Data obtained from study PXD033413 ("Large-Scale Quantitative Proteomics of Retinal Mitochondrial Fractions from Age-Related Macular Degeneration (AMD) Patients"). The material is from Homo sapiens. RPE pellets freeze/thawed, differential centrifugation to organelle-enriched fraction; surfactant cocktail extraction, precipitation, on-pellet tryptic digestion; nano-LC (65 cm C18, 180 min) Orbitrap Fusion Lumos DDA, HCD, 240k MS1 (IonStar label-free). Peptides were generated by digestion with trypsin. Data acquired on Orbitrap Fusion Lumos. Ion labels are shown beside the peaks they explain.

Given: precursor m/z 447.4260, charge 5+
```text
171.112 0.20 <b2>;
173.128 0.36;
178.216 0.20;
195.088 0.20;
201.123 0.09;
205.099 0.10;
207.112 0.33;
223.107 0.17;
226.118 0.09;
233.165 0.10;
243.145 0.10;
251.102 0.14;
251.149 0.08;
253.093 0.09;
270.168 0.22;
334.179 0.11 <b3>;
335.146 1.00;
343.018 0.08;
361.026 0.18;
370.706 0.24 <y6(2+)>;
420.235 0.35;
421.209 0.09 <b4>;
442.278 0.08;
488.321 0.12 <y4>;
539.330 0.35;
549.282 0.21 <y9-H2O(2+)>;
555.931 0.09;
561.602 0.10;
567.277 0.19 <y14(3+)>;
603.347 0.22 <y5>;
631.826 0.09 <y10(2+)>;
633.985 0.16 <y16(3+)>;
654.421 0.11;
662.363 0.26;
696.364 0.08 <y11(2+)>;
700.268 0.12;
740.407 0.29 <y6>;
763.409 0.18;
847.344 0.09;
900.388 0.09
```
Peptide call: VAYSLNGHEFDFIHDVNKK
Match probability: 99%
Chemical formula: C102H149N27O30
Matched intensity: 27%
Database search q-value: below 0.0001
Species: Homo sapiens
Observed mass: 2232.094 Da
Residues the ladder does not order: V1-A2, N6-H8, F10-I13, V16-K19